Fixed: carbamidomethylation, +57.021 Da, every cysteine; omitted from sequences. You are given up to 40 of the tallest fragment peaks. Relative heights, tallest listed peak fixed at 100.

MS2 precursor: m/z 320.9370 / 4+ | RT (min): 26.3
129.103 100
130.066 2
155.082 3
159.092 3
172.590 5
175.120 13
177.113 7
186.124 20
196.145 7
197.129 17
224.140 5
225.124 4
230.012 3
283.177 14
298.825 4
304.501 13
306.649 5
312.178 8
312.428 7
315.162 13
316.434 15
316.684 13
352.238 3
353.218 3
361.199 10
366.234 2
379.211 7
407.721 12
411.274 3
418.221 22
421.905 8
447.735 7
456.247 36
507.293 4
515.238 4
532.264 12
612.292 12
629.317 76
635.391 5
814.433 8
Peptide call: QLKPGKPNGWR (99%)
Modifications: none
Monoisotopic mass: 1279.7149 Da
Cleavages seen: 8 of 10
Protein match: ADP-ribosylhydrolase ARH1 (ADPRH, P54922)
Fragment annotation:
155.082 → internal-PG
159.092 → immonium W
172.590 → y2-NH3++
175.120 → y1
177.113 → b3-NH3++
186.124 → internal-GK
224.140 → b2-H2O
225.124 → b2-NH3
283.177 → internal-KPG
304.501 → y8+++
306.649 → y5-NH3++
315.162 → y5++
316.434 → precursor-H2O++++
316.684 → precursor-NH3++++
352.238 → b3-H2O
353.218 → b3-NH3
361.199 → y2
366.234 → b7-H2O++
379.211 → y6++
407.721 → y7++
411.274 → internal-KPGK
418.221 → y3
447.735 → y8-NH3++
456.247 → y8++
507.293 → b5-NH3
515.238 → y4-NH3
532.264 → y4
612.292 → y5-NH3
629.317 → y5
635.391 → b6-NH3
814.433 → y7

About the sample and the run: Taxonomy: Homo sapiens. These are HCD spectra.